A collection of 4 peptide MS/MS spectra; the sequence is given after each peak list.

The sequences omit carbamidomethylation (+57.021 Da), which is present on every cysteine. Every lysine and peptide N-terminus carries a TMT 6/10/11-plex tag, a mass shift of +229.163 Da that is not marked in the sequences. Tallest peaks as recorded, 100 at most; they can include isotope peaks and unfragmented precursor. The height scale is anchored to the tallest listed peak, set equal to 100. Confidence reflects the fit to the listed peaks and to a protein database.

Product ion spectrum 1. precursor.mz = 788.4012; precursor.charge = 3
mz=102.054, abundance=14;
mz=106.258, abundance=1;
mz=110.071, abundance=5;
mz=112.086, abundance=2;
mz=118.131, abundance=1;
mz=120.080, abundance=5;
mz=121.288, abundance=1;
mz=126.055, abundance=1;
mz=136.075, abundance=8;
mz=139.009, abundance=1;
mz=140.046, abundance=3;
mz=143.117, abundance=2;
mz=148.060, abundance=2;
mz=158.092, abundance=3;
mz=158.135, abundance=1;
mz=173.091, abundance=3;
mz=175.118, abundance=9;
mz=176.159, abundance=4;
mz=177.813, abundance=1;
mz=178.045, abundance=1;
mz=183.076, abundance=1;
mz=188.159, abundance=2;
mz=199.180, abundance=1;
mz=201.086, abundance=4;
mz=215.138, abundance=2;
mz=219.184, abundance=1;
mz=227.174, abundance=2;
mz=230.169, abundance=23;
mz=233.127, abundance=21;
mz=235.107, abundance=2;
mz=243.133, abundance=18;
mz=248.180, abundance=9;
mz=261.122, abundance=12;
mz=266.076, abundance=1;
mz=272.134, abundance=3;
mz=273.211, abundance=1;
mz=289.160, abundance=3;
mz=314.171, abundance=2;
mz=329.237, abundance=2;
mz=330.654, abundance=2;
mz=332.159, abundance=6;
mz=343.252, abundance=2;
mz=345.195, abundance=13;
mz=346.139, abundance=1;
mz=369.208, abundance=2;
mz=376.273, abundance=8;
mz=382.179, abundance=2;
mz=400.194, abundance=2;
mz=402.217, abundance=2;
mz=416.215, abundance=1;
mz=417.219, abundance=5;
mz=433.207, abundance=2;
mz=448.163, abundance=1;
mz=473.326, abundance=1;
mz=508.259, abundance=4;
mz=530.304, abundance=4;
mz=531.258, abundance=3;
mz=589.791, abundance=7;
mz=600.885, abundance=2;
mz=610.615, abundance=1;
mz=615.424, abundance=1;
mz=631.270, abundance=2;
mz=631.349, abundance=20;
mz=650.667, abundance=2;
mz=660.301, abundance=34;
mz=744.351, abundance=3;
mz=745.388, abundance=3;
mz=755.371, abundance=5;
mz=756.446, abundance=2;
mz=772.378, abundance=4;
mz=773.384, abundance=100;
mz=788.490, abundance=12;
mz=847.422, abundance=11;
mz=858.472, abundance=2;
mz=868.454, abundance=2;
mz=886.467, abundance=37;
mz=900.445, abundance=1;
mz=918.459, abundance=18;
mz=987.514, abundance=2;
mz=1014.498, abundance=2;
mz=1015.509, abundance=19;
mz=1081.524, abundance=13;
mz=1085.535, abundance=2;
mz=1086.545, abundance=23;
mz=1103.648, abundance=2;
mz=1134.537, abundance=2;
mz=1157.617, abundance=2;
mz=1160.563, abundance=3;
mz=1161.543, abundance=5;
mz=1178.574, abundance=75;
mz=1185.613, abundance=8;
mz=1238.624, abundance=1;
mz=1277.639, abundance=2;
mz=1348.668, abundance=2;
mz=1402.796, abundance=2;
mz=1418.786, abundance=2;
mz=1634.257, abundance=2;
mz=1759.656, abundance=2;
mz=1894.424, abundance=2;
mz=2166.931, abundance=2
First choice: N(deam)GEELLEAVPYATDTIQNR (prob. 99%)
Bonds covered: 17 of 18
Protein match: Spectrin beta chain (NEMVEDRAFT_v1g165235, A7S1C0)
Protein positions: 673-691
Organism: Nematostella vectensis
Fragment ions:
* 102.054 = immonium E
* 112.086 = immonium R-NH3
* 136.075 = immonium Y
* 158.092 = y1-NH3
* 173.091 = int. AT
* 175.118 = y1
* 183.076 = int. EA-H2O
* 199.180 = int. LL-CO
* 201.086 = int. EA
* 215.138 = int. TI
* 227.174 = int. LL
* 230.169 = intact tag
* 233.127 = int. PY-CO
* 235.107 = int. YA
* 243.133 = int. EL
* 261.122 = int. PY
* 272.134 = y2-NH3
* 289.160 = y2
* 314.171 = int. LEA
* 332.159 = int. PYA
* 345.195 = b1
* 400.194 = y3-NH3
* 402.217 = b2
* 417.219 = y3
* 433.207 = int. PYAT
* 530.304 = y4
* 531.258 = b3
* 589.791 = y10++
* 631.349 = y5
* 660.301 = b4
* 745.388 = a5
* 755.371 = b5-H2O
* 773.384 = b5
* 847.422 = y7
* 858.472 = a6
* 868.454 = b6-H2O
* 886.467 = b6
* 900.445 = y8-H2O
* 918.459 = y8
* 987.514 = a7
* 1015.509 = b7
* 1081.524 = y9
* 1086.545 = b8
* 1157.617 = a9
* 1160.563 = y10-H2O
* 1161.543 = y10-NH3
* 1178.574 = y10
* 1185.613 = b9
* 1277.639 = y11
* 1348.668 = y12

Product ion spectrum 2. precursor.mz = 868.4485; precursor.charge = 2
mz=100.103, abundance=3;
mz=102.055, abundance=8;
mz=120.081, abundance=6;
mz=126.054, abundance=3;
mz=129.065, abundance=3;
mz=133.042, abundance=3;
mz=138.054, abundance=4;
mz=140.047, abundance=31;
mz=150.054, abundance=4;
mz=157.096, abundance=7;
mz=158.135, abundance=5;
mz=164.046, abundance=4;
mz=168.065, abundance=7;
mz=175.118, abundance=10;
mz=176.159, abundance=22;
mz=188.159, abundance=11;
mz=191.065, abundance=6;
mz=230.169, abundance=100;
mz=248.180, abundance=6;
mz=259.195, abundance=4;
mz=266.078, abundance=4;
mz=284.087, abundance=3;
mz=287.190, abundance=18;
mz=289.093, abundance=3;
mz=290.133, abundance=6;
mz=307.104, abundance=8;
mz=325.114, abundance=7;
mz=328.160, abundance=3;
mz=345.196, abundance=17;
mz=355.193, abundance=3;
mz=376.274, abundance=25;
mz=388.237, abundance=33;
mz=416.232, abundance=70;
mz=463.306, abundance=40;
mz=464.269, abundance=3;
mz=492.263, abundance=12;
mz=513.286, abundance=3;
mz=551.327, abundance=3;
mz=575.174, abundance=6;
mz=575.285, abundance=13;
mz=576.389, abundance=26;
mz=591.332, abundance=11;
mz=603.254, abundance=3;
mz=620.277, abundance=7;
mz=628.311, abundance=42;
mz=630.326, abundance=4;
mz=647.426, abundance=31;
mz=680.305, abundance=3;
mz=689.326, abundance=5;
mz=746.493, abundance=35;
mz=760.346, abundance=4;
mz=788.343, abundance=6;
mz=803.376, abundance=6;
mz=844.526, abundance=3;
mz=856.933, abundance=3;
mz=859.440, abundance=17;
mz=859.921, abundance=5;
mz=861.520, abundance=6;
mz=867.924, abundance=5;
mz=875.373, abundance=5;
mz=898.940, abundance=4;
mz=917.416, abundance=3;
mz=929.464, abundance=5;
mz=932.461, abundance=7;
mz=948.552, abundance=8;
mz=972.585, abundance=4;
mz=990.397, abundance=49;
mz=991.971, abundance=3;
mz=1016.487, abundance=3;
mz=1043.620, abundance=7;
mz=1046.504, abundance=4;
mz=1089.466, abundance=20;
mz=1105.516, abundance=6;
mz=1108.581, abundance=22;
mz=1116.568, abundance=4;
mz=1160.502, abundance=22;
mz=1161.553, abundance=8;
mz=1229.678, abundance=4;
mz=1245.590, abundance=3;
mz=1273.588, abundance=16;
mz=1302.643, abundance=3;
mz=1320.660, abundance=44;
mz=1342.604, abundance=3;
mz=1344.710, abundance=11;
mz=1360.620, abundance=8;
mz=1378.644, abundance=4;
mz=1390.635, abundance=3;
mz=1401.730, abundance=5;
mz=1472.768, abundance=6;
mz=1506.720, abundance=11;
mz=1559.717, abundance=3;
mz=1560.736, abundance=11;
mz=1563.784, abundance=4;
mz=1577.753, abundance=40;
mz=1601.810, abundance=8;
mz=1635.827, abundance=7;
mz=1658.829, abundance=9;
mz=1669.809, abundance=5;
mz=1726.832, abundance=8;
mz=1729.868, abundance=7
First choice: GQ(deam)PDCSDVALSK (prob. 99%)
Bonds covered: 11 of 11
Protein match: Thyroglobulin type-1 domain-containing protein (NEMVEDRAFT_v1g113598, A7SCV6)
Protein positions: 116-127
Organism: Nematostella vectensis
Fragment ions:
* 133.042 = immonium C(cam)
* 230.169 = intact tag
* 259.195 = a1
* 287.190 = b1
* 376.274 = y1
* 388.237 = a2
* 416.232 = b2
* 463.306 = y2
* 513.286 = b3
* 575.174 = int. PDCSD
* 576.389 = y3
* 628.311 = b4
* 647.426 = y4
* 746.493 = y5
* 760.346 = a5
* 788.343 = b5
* 859.440 = prec-H2O++
* 861.520 = y6
* 875.373 = b6
* 948.552 = y7
* 990.397 = b7
* 1089.466 = b8
* 1108.581 = y8
* 1160.502 = b9
* 1245.590 = a10
* 1273.588 = b10
* 1302.643 = y10-H2O
* 1320.660 = y10
* 1342.604 = b11-H2O
* 1360.620 = b11

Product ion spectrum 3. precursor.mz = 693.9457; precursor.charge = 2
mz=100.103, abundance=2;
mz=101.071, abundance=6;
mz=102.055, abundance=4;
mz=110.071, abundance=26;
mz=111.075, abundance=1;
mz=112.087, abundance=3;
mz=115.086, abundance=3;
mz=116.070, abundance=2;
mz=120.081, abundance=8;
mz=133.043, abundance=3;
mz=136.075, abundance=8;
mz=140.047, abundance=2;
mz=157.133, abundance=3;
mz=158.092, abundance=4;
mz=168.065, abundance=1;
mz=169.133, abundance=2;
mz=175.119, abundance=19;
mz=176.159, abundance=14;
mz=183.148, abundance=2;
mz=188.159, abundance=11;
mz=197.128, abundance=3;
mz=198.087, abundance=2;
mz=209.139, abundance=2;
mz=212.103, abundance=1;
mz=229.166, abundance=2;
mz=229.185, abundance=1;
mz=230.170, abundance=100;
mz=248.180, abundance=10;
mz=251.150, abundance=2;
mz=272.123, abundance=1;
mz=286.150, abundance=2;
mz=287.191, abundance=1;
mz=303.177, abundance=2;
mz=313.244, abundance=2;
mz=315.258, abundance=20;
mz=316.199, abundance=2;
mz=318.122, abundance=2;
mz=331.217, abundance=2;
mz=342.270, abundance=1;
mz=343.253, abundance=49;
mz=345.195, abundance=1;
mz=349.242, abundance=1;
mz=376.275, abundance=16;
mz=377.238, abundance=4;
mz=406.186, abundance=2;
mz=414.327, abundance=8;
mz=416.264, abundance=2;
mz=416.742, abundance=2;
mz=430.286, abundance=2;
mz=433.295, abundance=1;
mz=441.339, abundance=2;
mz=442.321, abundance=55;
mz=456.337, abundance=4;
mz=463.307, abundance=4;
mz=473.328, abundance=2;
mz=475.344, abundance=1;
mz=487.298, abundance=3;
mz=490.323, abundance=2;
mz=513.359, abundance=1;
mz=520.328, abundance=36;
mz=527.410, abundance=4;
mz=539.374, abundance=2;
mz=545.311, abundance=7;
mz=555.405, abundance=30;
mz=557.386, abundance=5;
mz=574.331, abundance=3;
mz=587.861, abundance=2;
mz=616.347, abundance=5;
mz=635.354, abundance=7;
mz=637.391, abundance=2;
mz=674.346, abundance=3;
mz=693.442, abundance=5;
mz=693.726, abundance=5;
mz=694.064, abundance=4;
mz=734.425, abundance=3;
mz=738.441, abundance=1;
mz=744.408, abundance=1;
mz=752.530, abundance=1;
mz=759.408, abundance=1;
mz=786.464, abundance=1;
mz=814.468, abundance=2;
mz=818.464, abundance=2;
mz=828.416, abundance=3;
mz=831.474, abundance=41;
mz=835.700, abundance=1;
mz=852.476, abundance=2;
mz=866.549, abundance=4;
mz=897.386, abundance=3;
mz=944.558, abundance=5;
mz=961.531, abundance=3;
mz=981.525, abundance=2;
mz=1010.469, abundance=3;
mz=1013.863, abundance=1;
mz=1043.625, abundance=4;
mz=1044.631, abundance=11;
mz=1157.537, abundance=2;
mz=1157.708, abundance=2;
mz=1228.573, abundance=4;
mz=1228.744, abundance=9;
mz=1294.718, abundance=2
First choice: IVIPVDGSK selected as M+1 (prob. 99%)
Bonds covered: 8 of 8
Protein match: UspA domain-containing protein (NEMVEDRAFT_v1g240837, A7RUT2)
Protein positions: 12-20
Organism: Nematostella vectensis
Fragment ions:
* 169.133 = int. PV-CO
* 197.128 = int. PV
* 230.170 = intact tag
* 272.123 = int. VDG
* 315.258 = a1
* 343.253 = b1
* 376.275 = y1
* 414.327 = a2
* 442.321 = b2
* 463.307 = y2
* 520.328 = y3
* 527.410 = a3
* 555.405 = b3
* 635.354 = y4
* 693.442 = prec++
* 734.425 = y5
* 831.474 = y6
* 866.549 = b6
* 944.558 = y7
* 1043.625 = y8
* 1044.631 = y8 M+1

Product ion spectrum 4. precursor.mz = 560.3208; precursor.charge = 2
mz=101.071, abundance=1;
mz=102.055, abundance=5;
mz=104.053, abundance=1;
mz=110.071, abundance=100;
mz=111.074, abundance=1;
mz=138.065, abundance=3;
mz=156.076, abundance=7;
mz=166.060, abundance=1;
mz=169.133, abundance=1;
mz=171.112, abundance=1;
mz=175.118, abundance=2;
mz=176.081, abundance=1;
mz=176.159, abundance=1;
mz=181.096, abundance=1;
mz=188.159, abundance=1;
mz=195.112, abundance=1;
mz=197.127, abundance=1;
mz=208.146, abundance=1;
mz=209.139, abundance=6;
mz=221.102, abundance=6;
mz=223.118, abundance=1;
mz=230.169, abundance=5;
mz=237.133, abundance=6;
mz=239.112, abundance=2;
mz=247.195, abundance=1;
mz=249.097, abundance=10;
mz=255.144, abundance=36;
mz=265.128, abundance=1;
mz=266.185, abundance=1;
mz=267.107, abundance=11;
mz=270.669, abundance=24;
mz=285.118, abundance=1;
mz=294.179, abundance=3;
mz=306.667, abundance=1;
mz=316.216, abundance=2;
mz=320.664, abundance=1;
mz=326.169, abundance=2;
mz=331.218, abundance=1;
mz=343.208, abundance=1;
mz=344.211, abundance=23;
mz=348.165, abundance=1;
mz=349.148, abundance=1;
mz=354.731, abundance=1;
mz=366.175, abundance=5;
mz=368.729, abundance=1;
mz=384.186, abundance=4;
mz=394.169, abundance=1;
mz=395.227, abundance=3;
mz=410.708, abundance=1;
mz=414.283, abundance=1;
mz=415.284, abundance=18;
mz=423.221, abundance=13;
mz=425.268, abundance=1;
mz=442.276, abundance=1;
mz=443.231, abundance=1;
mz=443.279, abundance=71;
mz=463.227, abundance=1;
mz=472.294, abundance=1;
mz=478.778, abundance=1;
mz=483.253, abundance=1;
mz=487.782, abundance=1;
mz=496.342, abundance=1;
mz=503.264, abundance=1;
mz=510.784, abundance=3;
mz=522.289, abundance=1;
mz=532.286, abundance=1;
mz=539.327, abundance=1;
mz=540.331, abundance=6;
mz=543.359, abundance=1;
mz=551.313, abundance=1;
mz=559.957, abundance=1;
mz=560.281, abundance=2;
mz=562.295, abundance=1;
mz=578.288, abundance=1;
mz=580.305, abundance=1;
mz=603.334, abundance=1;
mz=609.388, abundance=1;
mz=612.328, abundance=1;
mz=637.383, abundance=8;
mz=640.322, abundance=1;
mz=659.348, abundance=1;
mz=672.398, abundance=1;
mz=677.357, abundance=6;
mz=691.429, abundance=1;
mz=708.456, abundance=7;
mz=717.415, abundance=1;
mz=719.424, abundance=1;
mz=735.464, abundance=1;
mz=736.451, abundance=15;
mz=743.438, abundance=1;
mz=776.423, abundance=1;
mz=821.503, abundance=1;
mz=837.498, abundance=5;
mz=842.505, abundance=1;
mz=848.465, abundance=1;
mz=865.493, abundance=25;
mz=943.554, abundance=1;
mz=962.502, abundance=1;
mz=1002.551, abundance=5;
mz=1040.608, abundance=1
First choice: NVPPVEHV (prob. 99%)
Bonds covered: 7 of 7
Protein match: SCP domain-containing protein (NEMVEDRAFT_v1g79411, A7RF72)
Protein positions: 151-158
Organism: Nematostella vectensis
Fragment ions:
* 102.055 = immonium E
* 110.071 = immonium H
* 111.074 = immonium H M+1
* 169.133 = int. VP-CO
* 195.112 = int. PP
* 197.127 = int. VP
* 230.169 = intact tag
* 237.133 = y2-H2O
* 239.112 = int. EH-CO
* 249.097 = int. EH-H2O
* 255.144 = y2
* 267.107 = int. EH
* 294.179 = int. VPP
* 316.216 = a1
* 326.169 = int. PVE
* 344.211 = b1
* 366.175 = y3-H2O
* 384.186 = y3
* 415.284 = a2
* 423.221 = int. PPVE
* 425.268 = b2-H2O
* 443.279 = b2
* 463.227 = int. PVEH
* 483.253 = y4
* 540.331 = b3
* 551.313 = prec-H2O++
* 560.281 = int. PPVEH
* 562.295 = y5-H2O
* 580.305 = y5
* 609.388 = a4
* 637.383 = b4
* 659.348 = y6-H2O
* 677.357 = y6
* 708.456 = a5
* 719.424 = b5-NH3
* 736.451 = b5
* 776.423 = y7
* 837.498 = a6
* 848.465 = b6-NH3
* 865.493 = b6
* 1002.551 = b7

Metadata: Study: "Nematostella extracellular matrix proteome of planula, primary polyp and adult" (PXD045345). The sample derives from Nematostella vectensis. The enzyme used for digestion was trypsin. MS instrument: Q Exactive.